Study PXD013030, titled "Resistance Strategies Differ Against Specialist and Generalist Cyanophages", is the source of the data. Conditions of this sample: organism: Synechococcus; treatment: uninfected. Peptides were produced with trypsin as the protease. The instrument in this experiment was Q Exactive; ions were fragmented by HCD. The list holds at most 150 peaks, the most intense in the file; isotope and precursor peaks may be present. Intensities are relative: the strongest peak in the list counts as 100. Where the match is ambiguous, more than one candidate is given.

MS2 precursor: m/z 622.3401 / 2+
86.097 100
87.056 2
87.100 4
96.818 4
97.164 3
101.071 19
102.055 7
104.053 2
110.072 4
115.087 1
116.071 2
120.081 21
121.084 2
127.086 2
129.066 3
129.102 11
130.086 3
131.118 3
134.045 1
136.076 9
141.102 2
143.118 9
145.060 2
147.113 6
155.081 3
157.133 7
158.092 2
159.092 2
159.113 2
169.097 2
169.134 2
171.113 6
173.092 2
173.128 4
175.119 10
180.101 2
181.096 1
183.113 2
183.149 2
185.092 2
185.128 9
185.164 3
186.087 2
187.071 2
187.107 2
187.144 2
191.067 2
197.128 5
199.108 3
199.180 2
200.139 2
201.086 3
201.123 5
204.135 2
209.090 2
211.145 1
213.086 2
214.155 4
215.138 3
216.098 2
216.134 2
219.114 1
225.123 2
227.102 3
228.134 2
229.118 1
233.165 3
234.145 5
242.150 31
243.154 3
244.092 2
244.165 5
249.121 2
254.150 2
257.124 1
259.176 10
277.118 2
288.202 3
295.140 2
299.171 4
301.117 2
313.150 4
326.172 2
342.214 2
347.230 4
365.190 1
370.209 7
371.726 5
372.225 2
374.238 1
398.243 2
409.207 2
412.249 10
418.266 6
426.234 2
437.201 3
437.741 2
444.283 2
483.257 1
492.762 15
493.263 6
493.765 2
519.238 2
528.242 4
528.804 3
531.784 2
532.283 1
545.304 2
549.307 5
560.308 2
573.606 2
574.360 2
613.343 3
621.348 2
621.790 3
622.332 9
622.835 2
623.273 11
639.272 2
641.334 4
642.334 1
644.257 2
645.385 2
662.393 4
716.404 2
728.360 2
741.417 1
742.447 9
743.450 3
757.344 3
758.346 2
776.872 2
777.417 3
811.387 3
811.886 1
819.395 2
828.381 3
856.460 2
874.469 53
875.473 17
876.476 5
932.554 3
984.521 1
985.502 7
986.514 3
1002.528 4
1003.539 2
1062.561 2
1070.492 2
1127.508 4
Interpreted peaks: 147.11: y1, 234.15: y2, 347.23: y3, 418.27: y4, 549.31: y5, 662.39: y6, 777.42: y7, 874.47: y8, 437.74: y8 2+, 1002.53: y9, 129.07: b2, 242.15: b3, 370.21: b4, 129.10: y1-H2O, 130.09: y1-NH3, 216.13: y2-H2O, 856.46: y8-H2O, 984.52: y9-H2O, 985.50: y9-NH3, 492.76: y9-H2O 2+, 101.07: a2, 214.16: a3, 342.21: a4, 143.12: internal GI-CO, 157.13: internal AL-CO, 171.11: internal GI, 173.13: internal LS-CO, 183.11: internal LS-H2O, 185.09: internal PD-CO, 185.13: internal AL, 201.12: internal LS, 213.09: internal PD, 229.12: internal DL, 299.17: internal GIQ, 326.17: internal PDL, 641.33: internal PDLMAL, 86.10: L/I immonium, 104.05: M immonium, 87.10: L/I immonium iso1, 243.15: b3 iso1, 493.26: y9-H2O 2+ iso1, 493.77: y9-H2O 2+ iso2, 642.33: internal PDLMAL iso1, 875.47: y8 iso1, 876.48: y8 iso2, 986.51: y9-NH3 iso1, 1003.54: y9 iso1
Leading candidate: AGIQPDLMALSK (prob. 0.99)
Formula: C54H94N14O17S
Bonds covered: 10 of 11